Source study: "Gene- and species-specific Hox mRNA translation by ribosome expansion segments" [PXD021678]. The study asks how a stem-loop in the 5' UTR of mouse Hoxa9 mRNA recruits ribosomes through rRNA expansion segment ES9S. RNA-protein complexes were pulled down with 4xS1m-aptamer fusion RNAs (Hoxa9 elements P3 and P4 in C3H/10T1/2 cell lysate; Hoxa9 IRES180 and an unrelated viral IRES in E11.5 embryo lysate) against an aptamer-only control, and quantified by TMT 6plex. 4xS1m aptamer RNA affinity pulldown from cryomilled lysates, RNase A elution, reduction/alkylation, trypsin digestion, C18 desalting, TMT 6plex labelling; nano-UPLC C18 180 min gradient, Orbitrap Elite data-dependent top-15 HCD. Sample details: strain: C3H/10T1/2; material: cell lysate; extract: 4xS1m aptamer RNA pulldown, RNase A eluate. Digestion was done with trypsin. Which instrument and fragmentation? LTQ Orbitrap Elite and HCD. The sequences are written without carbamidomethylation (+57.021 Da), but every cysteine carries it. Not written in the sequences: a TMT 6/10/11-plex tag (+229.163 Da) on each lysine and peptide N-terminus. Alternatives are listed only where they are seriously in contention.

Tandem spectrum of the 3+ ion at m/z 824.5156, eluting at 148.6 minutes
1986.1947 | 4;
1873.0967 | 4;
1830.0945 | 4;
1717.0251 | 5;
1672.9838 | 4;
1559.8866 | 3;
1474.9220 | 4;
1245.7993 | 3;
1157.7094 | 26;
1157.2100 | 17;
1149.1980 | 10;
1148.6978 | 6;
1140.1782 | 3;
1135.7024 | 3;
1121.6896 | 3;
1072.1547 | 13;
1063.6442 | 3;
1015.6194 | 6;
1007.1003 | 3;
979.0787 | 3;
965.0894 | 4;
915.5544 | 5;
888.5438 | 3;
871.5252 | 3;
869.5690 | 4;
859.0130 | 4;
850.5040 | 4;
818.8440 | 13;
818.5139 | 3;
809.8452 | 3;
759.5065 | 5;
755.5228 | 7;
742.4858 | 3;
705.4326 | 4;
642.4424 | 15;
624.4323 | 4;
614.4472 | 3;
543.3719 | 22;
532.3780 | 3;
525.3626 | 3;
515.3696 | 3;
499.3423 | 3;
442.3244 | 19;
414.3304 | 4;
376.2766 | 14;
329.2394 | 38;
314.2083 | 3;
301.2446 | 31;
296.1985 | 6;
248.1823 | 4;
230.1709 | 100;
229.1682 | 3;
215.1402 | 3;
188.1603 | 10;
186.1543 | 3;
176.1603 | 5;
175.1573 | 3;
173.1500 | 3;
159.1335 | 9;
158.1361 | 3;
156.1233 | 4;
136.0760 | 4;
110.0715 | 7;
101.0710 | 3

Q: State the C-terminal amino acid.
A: Lysine, written K.

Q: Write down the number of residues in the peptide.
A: 15 amino acid residues.

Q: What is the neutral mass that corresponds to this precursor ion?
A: 2470.525 Da, i.e. (m/z − 1.00728) × 3.

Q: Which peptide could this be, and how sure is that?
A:
1. VLTVINQTQKENLRK - 0.99

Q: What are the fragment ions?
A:
101.0710  Imm-Q
215.1402  internal-LT
230.1709  cleaved tag
296.1985  internal-LTV-H2O
301.2446  a1
314.2083  internal-LTV
329.2394  b1
376.2766  y1
414.3304  a2
442.3244  b2
525.3626  b3-H2O
532.3780  y2
543.3719  b3
614.4472  a4
624.4323  b4-H2O
642.4424  b4
742.4858  y4-NH3
755.5228  b5
759.5065  y4
818.5139  p-H2O+++
818.8440  p-NH3+++
850.5040  y10-NH3++
859.0130  y10++
869.5690  b6
871.5252  y5-NH3
888.5438  y5
915.5544  y11++
965.0894  y12++
1007.1003  y13-NH3++
1015.6194  y13++
1063.6442  y14-NH3++
1072.1547  y14++
1245.7993  y6
1474.9220  y8
1717.0251  y10
1830.0945  y11

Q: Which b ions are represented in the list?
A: b1, b2, b3, b4, b5 and b6.

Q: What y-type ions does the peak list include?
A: y1, y2, y4, y5, y6, y8, y10, y11, y12, y13 and y14.